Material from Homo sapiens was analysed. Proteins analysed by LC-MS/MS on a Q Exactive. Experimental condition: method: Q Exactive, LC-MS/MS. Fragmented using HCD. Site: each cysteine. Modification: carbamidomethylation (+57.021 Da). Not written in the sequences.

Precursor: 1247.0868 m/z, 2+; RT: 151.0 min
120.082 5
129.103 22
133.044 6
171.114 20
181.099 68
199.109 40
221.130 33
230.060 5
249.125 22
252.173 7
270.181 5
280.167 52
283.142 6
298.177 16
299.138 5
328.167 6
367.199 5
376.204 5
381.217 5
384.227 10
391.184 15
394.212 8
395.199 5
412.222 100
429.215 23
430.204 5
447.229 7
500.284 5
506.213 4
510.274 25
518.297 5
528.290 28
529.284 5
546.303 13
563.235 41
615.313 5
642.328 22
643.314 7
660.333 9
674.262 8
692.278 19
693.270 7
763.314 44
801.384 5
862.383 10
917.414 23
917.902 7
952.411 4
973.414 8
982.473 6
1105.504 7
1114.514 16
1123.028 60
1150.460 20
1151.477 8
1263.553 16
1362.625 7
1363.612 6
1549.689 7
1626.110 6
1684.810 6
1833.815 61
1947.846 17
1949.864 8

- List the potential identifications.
  TFPTVNPSTGEVICQVAEGDKED
Assignment confidence: 99%
Could also be: none in contention

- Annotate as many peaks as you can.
  120.082 [imm F], 133.044 [imm C(cam)], 171.114 [int. VA], 181.099 [int. PT-H2O], 199.109 [int. PT], 221.130 [a2], 249.125 [b2], 280.167 [int. PTV-H2O], 298.177 [int. PTV], 299.138 [int. NPS], 328.167 [b3-H2O], 391.184 [y3], 412.222 [int. PTVN], 429.215 [b4-H2O], 447.229 [b4], 506.213 [y4], 518.297 [a5], 528.290 [b5-H2O], 546.303 [b5], 563.235 [y5], 642.328 [b6-H2O], 643.314 [b6-NH3], 660.333 [b6], 674.262 [y6-H2O], 692.278 [y6], 763.314 [y7], 862.383 [y8], 917.414 [y17(2+)], 973.414 [y9-NH3], 1114.514 [b11-NH3], 1123.028 [y21(2+)], 1150.460 [y10], 1263.553 [y11], 1362.625 [y12], 1833.815 [y17], 1947.846 [y18]

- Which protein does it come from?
  Aldehyde dehydrogenase, mitochondrial (ALDH2, P05091), residues 53 to 75.

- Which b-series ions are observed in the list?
  b2, b4, b5 and b6.

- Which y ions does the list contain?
  y3, y4, y5, y6, y7, y8, y10, y11, y12, y17, y18 and y21.

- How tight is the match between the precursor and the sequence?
  The theoretical m/z is 1247.0761, which gives an error of +8.6 ppm.